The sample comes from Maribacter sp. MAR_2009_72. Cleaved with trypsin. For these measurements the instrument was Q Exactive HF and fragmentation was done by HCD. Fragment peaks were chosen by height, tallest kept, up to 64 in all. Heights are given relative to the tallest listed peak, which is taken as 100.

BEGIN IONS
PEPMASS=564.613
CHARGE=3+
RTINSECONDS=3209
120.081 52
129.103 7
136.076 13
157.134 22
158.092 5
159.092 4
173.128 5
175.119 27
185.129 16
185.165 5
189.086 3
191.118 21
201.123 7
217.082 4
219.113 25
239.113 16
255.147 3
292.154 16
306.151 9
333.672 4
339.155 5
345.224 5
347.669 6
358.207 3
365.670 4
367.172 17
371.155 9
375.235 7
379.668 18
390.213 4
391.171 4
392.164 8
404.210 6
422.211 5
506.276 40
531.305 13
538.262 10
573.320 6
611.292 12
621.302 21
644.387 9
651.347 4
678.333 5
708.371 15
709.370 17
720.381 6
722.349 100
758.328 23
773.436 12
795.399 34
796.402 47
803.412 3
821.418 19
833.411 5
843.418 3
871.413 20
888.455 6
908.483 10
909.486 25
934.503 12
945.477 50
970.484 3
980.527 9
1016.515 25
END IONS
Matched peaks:
175.119 y1+ +R
375.235 y3+ +SL
506.276 y4+ +M
621.302 y5+ +D
722.349 y6+ +T
821.418 y7+ +V
934.503 y8+ +L
239.113 b2+ +TH
367.172 b3+ +Q
611.292 b5+ +PF
306.151 b5++
758.328 b6+ +M(+15.99)
379.668 b6++
871.413 b7+ +L
970.484 b8+ +V
158.092 y1-NH3+
358.207 y3-NH3+
803.412 y7-H2O+
371.155 b6-NH3++
843.418 a7+
173.128 internal-VT-CO
189.086 internal-TD-CO
201.123 internal-VT
217.082 internal-TD
392.164 internal-PFM(+15.99)
120.081 F immonium
ID: THQPFM(+15.99)LVTDMSLR
Conf.: 99%
PTMs: oxidation on M6; Matched intensity: 48%; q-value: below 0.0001; Protein: Catalase-peroxidase (katG, A0ABY0UX98); Measured neutral mass: 1690.817 Da
Apparently also in the isolation window: LAGDELWVAR (2+, m/z 565.30): b2+ 185.129, y3+ 345.224, y4+ 531.305, y5+ 644.387, y7+ 888.455, y8+ 945.477, y9+ 1016.515